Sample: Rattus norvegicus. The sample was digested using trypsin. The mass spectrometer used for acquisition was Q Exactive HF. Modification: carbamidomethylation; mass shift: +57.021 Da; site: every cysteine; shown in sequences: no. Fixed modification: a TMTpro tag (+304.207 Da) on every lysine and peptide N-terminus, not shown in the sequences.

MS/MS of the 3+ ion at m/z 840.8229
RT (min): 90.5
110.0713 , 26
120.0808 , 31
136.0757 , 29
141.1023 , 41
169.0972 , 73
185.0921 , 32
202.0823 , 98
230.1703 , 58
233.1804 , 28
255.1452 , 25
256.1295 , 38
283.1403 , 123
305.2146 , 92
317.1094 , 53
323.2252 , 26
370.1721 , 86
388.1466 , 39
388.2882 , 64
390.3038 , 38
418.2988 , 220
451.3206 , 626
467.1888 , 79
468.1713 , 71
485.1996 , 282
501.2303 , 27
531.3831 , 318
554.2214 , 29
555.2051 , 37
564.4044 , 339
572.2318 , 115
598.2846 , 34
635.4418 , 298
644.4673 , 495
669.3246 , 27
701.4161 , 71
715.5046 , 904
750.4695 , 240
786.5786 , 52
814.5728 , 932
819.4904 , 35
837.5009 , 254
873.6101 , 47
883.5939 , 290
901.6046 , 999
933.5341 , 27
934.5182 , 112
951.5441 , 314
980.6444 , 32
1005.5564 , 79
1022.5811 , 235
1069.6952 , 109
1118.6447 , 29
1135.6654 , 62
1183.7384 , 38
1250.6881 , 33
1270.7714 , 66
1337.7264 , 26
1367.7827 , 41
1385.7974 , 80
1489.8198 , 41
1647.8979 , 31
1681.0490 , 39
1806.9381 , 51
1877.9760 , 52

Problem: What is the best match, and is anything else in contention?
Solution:
1. LILAVSPANSDLANSDALK (prob. 0.99)

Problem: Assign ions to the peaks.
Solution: 901.6046 (b_6+), 814.5728 (b_5+), 715.5046 (b_4+), 451.3206 (y_1+), 644.4673 (b_3+), 564.4044 (y_2+), 531.3831 (b_2+), 951.5441 (y_6+), 635.4418 (y_3+), 883.5939 (b_6-H2O+), 485.1996 (internal-PANSD), 837.5009 (y_5+), 750.4695 (y_4+), 1022.5811 (y_7+), 418.2988 (b_1+), 283.1403 (internal-PAN), 934.5182 (y_6-NH3+), 1069.6952 (b_8+), 202.0823 (internal-NS), 305.2146 (intact tag), 370.1721 (internal-SPAN), 1385.7974 (b_11+), 1005.5564 (y_7-NH3+), 169.0972 (internal-PA), 1270.7714 (b_10+), 1135.6654 (y_8+), 317.1094 (internal-NSD), 786.5786 (a_5+), 873.6101 (a_6+), 141.1023 (internal-PA-CO), 1367.7827 (b_11-H2O+), 388.1466 (internal-ANSD), 390.3038 (a_1+), 256.1295 (internal-SPA), 1183.7384 (b_9+), 819.4904 (y_5-H2O+), 598.2846 (internal-PANSDL), 1250.6881 (y_9+), 980.6444 (b_7-H2O+), 185.0921 (internal-SP), 1118.6447 (y_8-NH3+), 933.5341 (y_6-H2O+), 1337.7264 (y_10+)

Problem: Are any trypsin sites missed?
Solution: Missed cleavages: none.

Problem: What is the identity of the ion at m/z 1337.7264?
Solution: mz=1337.7264; ion=y_10+; description=the last 10 residues (SDLANSDALK), charge 1+